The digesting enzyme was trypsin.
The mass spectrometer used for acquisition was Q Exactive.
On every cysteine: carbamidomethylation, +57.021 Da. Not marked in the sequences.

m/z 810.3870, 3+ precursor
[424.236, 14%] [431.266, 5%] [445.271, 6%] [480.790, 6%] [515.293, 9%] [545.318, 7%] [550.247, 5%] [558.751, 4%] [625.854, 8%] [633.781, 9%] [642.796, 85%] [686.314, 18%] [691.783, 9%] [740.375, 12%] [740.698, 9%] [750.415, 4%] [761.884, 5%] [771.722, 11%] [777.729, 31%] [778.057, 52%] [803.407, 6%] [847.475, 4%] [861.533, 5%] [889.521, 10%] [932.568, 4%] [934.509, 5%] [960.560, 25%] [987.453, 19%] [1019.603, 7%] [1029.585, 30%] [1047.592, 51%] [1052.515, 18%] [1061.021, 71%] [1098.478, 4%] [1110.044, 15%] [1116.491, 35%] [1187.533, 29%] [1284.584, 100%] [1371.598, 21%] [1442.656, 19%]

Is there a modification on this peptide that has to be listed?
Yes. Modification(s): phosphorylation on S14.

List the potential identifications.
1) LPPRQPTVASPAES(+79.97)DEENRQK [0.99]

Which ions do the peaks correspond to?
m/z 431.266: y3
m/z 445.271: b8 2+
m/z 480.790: b9 2+
m/z 515.293: b10-H2O 2+
m/z 545.318: y4
m/z 558.751: y9-H3PO4 2+
m/z 642.796: y11-H3PO4 2+
m/z 686.314: y12-H3PO4 2+
m/z 691.783: y11 2+
m/z 777.729: precursor-H3PO4 3+
m/z 778.057: precursor-H3PO4 3+ 13C
m/z 803.407: y6
m/z 861.533: a8
m/z 889.521: b8
m/z 932.568: a9
m/z 960.560: b9
m/z 987.453: y8-H3PO4
m/z 1019.603: a10
m/z 1029.585: b10-H2O
m/z 1047.592: b10
m/z 1061.021: y19-H3PO4 2+
m/z 1116.491: y9-H3PO4
m/z 1187.533: y10-H3PO4
m/z 1284.584: y11-H3PO4
m/z 1371.598: y12-H3PO4
m/z 1442.656: y13-H3PO4

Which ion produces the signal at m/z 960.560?
Identity of m/z 960.560: b9 - the first 9 residues (LPPRQPTVA), charge 1+.

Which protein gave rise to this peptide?
DNA-binding protein SATB1 (SATB1, Q01826), residues 624 to 644.